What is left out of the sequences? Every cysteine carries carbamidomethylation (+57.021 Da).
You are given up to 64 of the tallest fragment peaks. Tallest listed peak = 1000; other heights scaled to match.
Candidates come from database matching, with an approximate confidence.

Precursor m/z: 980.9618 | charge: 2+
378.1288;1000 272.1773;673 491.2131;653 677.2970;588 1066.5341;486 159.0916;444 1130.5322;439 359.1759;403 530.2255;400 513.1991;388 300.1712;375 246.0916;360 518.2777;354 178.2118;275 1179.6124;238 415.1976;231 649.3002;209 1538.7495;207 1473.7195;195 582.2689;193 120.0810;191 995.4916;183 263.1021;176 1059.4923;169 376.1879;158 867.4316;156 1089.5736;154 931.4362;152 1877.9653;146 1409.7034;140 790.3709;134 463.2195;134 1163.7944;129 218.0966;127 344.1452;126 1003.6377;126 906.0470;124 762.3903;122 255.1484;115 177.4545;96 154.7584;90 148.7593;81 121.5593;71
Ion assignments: 582.2689 -> y4 | 931.4362 -> y7 +FTT | 1059.4923 -> y8 +Q | 1130.5322 -> y9 +A | 1473.7195 -> y12 +ETL | 246.0916 -> b2 +NM | 359.1759 -> b3 +L | 867.4316 -> y7-CH4SO | 995.4916 -> y8-CH4SO | 1066.5341 -> y9-CH4SO | 1179.6124 -> y10-CH4SO | 1409.7034 -> y12-CH4SO | 1538.7495 -> y13-CH4SO | 218.0966 -> a2 | 120.0810 -> F immonium
Best match: NMLEETLAQFTTPM[Oxidation]YR, 90%
Molecular formula: C85H133N21O28S2
Theoretical neutral mass: 1959.9070 Da
Precursor mass error: +1.0 ppm
Explained intensity: 32%
Order taken from the database: N1-M2, E5-L7, F10-T12, P13-R16

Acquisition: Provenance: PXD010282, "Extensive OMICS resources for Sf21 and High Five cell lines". The study covers Spodoptera frugiperda and Trichoplusia ni. The sample: strain: High Five; material: cells; extract: tryptic peptides, high pH reversed-phase prefractionated; method: MaxQuant Andromeda peak list, HCD FTMS. Proteolysis: trypsin. Charge deconvolution was applied to those fragments whose charge was readable.